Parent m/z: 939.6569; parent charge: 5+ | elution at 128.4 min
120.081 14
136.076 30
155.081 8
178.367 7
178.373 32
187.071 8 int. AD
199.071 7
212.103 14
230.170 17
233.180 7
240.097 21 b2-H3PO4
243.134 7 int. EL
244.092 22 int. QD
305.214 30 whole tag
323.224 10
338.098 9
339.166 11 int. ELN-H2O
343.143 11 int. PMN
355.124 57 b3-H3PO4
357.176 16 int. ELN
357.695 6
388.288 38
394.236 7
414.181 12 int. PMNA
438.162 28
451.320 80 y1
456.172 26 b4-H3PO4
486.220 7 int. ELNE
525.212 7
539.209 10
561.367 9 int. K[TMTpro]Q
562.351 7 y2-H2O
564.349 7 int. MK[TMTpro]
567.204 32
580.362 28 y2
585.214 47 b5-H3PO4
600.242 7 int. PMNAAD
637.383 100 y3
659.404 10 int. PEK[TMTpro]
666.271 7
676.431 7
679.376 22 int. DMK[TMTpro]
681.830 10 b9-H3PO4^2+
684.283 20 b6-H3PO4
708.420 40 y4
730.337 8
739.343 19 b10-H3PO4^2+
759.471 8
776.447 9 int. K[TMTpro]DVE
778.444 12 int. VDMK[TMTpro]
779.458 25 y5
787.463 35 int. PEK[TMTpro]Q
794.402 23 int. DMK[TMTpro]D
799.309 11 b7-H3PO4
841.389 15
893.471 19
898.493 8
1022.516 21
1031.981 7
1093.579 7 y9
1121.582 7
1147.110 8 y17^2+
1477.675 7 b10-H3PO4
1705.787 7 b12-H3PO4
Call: [Acetyl]-S[Phospho]QDTEVDMK[TMTpro]DVELNELEPEK[TMTpro]QPMNAADGAAAGEK[TMTpro]
Estimated confidence: 90%
Modifications: acetylation on the N-terminus, phosphorylation on S1, a TMTpro tag on K9, a TMTpro tag on K20 and a TMTpro tag on K34
Share of listed intensity explained: 67%
Protein match: Amino acid transporter heavy chain SLC3A2 (Slc3a2, P10852)

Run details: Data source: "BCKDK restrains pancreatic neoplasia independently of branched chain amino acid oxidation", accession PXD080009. Sample species: Mus musculus. The sample: material: pancreas tissue; extract: phosphopeptide enrichment (Fe-NTA). Protein cleavage by trypsin. MS2 spectra: HCD, acquired on Orbitrap Fusion Lumos.